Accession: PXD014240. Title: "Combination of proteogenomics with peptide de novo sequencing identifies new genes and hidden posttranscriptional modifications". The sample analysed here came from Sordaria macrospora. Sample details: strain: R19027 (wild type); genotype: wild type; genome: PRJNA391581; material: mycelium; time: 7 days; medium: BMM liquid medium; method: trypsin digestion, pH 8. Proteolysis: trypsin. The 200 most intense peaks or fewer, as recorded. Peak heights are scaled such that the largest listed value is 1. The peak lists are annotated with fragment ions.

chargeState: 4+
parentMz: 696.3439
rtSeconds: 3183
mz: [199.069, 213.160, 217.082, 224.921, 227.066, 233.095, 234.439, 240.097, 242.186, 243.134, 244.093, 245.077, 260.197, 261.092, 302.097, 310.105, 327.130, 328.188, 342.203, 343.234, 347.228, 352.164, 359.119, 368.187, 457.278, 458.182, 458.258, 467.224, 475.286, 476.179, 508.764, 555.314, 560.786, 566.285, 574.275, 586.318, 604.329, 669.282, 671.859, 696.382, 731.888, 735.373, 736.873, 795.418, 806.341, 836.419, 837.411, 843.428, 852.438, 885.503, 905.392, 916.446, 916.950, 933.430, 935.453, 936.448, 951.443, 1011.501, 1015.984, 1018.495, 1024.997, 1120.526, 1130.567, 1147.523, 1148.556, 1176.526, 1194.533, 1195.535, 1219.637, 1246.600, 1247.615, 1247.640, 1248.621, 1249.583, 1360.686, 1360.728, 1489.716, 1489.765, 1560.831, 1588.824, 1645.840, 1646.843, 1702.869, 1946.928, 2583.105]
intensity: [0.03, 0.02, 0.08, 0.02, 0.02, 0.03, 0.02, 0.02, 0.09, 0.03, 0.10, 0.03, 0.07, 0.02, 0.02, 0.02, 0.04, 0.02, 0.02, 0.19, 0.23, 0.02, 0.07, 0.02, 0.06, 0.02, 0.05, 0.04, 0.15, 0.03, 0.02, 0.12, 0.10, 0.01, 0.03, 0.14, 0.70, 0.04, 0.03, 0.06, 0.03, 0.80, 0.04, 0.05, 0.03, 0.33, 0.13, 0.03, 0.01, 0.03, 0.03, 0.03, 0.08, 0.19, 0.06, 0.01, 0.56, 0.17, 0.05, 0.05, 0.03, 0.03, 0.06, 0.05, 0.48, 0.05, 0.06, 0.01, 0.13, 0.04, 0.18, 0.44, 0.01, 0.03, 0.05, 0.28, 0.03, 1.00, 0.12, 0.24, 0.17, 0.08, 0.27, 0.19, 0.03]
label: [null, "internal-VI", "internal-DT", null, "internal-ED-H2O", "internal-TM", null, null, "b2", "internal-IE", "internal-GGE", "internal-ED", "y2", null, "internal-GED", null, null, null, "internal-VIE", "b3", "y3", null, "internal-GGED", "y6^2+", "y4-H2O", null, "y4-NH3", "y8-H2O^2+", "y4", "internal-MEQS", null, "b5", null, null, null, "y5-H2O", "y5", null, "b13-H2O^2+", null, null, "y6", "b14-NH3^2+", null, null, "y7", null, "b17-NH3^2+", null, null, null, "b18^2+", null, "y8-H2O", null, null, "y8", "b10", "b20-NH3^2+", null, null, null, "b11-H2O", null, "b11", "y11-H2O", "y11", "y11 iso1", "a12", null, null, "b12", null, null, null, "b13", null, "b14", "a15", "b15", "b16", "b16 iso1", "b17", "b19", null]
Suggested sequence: KLTPN[Deamidated]GQGVDHVIEVGGEDTMEQSLK
Confidence: probable
Other possibilities: nothing close
Formula: C117H192N32O44S | Theoretical neutral mass: 2781.3491 Da | Intensity explained: 85% | Backbone bonds with an ion: 18 of 25 | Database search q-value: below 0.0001 | Source protein: Enoyl reductase (ER) domain-containing protein (SMACR_08655, A0A8S8ZHV9) | Protein positions: 222-247 | Taxon: Sordaria macrospora | Order taken from the database: K1-L2, P4-N5, G6-D10, L25-K26